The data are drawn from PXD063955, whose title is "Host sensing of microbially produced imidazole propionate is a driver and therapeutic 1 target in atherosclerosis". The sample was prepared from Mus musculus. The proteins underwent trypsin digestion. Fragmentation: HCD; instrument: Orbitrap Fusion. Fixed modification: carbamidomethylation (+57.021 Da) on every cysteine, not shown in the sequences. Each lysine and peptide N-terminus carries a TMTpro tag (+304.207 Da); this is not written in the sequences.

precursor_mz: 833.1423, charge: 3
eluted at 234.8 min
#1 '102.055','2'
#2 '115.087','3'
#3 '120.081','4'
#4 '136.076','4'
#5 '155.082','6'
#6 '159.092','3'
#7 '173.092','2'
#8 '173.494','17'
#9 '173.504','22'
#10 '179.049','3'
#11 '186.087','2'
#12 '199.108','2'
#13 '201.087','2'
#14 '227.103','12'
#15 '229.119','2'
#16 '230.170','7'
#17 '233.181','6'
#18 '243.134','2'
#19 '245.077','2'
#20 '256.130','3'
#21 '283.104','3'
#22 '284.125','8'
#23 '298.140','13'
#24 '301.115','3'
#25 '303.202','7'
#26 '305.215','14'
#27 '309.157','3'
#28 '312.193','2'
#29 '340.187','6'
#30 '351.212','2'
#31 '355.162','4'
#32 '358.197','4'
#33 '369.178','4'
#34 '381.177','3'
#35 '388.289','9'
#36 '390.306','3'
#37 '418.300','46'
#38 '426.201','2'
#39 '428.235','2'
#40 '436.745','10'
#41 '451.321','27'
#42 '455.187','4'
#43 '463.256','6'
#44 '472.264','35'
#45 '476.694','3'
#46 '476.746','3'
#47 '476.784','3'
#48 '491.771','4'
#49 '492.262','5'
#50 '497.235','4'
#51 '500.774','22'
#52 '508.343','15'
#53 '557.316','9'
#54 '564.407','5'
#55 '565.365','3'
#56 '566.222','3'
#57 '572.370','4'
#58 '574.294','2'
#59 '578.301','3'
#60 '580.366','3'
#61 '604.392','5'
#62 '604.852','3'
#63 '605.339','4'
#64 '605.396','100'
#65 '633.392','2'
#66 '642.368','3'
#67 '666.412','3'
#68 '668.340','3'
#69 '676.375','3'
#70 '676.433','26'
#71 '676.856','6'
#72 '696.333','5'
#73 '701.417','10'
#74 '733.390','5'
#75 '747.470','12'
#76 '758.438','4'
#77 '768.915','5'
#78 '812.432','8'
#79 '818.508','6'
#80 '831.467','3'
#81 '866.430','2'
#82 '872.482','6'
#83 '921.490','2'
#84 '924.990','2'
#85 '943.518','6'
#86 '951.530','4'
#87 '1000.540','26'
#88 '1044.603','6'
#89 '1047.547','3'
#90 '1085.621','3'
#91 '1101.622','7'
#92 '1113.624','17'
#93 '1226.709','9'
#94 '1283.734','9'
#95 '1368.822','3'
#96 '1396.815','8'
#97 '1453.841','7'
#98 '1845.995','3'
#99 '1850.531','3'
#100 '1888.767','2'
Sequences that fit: {"LPGEGNAGLLGLGPEAAAPGK": "fairly confident"}
Formula: C99[13C]14H187N25[15N]4O33 | Monoisotopic mass: 2496.4197 Da | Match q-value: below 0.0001 | Species: Mus musculus | Neutral mass: 2496.405 Da | Order not shown by the fragments: P2-G3, P14-E15
Assignments: 451.321 y1, 508.343 y2, 605.396 y3, 303.202 y3²⁺, 676.433 y4, 747.470 y5, 818.508 y6, 1044.603 y8, 1101.622 y9, 418.300 b1, 572.370 b3, 701.417 b4, 758.438 b5, 872.482 b6, 943.518 b7, 1000.540 b8, 1113.624 b9, 1226.709 b10, 1283.734 b11, 1396.815 b12, 1453.841 b13, 390.306 a1, 1368.822 a12, 155.082 int(PG), 173.092 int(EA-CO), 186.087 int(NA), 199.108 int(PE-CO), 201.087 int(EA), 227.103 int(PE), 283.104 int(EGN-H2O), 284.125 int(PGE), 298.140 int(PEA), 301.115 int(EGN), 355.162 int(GPEA), 369.178 int(PEAA), 455.187 int(PGEGN), 102.055 imm(E), 305.215 intact tag